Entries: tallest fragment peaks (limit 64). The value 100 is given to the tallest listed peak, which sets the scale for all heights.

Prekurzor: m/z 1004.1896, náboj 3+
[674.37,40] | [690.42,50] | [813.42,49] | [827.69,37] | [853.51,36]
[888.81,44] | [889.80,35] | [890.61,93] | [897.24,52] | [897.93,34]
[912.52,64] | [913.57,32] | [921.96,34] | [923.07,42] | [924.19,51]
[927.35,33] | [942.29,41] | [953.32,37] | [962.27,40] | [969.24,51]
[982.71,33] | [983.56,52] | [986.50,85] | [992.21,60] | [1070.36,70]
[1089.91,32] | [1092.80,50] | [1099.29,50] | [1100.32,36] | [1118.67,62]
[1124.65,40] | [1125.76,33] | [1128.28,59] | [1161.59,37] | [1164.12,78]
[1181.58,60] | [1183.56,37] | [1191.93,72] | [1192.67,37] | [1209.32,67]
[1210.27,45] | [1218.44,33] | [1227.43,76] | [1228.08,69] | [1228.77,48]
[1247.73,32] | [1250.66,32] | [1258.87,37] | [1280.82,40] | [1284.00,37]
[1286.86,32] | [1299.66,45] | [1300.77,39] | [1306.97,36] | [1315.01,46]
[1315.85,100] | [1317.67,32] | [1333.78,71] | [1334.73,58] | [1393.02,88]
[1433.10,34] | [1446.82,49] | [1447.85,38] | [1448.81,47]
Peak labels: 813.42 is y7, 912.52 is y8 +V, 983.56 is y9 +A, 1092.80 is y20^2, 1128.28 is y21^2 +A, 1393.02 is y27^2, 1315.85 is b26^2, 913.57 is y8 iso1
Best candidate: ILGC(+57.02)IAGAAGDLLDKLETQ(+0.98)SAVEFVGYAK
How sure: fair, 75%
Neutral mass: 3009.547 Da

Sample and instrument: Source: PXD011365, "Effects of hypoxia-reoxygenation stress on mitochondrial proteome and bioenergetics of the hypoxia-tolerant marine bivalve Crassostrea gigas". The biological source of the sample is Magallana gigas. Sample details: material: gill mitochondria; extract: phosphoprotein-enriched mitochondrial proteins. Digested with trypsin. Fragments were measured at unit resolution, so match them within 0.5 m/z.